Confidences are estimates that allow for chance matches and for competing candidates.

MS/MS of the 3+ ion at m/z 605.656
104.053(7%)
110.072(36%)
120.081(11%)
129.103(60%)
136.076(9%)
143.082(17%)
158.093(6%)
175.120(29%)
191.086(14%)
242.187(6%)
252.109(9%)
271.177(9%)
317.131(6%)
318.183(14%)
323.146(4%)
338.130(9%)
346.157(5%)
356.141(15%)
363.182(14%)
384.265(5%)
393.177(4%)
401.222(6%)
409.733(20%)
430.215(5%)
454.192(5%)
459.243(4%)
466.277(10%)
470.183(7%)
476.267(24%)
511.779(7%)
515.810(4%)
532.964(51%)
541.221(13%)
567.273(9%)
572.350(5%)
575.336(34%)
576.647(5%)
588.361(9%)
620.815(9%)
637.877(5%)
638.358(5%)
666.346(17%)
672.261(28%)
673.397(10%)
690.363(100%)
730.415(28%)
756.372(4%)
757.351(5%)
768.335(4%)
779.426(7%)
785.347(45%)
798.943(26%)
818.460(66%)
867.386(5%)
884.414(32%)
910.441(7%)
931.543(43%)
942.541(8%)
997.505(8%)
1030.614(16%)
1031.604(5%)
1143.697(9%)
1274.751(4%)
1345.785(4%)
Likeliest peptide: SMHNAMLVIKDVIGMR
Confidence: almost certain
Runners-up: none found
Elemental formula: C77H135N23O21S3
Share of listed intensity explained: 79%
Bond coverage: 14 of 15
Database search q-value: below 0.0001
From protein: Oxidoreductase, FAD/iron-sulfur cluster-binding domain protein (DVU_3071, Q726N5)
Protein positions: 369-384
Taxon: Nitratidesulfovibrio vulgaris
Neutral mass: 1813.946 Da
Residues the ladder does not order: G14-M15
Explained peaks: 175.120 y1, 363.182 y3, 476.267 y4, 575.336 y5, 690.363 y6, 818.460 y7, 409.733 y7(2+), 931.543 y8, 466.277 y8(2+), 1030.614 y9, 515.810 y9(2+), 1143.697 y10, 572.350 y10(2+), 637.877 y11(2+), 1345.785 y12, 673.397 y12(2+), 730.415 y13(2+), 798.943 y14(2+), 532.964 y14(3+), 576.647 y15(3+), 356.141 b3, 470.183 b4, 541.221 b5, 672.261 b6, 785.347 b7, 393.177 b7(2+), 884.414 b8, 997.505 b9, 620.815 b11(2+), 158.093 y1-NH3, 346.157 y3-NH3, 459.243 y4-NH3, 401.222 y7-NH3(2+), 338.130 b3-H2O, 867.386 b8-NH3, 191.086 a2, 757.351 a7, 242.187 internal IK, 252.109 internal HN, 317.131 internal NAM, 323.146 internal HNA, 430.215 internal NAML, 454.192 internal MHNA, 104.053 M immonium, 110.072 H immonium

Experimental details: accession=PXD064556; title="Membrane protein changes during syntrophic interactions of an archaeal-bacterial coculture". Organisms in this study: Nitratidesulfovibrio vulgaris str. Hildenborough and Methanococcus maripaludis S2. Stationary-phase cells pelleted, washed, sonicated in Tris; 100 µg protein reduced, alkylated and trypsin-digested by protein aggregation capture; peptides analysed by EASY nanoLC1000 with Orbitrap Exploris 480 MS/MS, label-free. The sample: material: whole cells; medium: CCMA medium, anaerobic, 37 °C; time: stationary phase. Digest: trypsin. Instrument: Orbitrap Exploris 480 (fragmentation by HCD).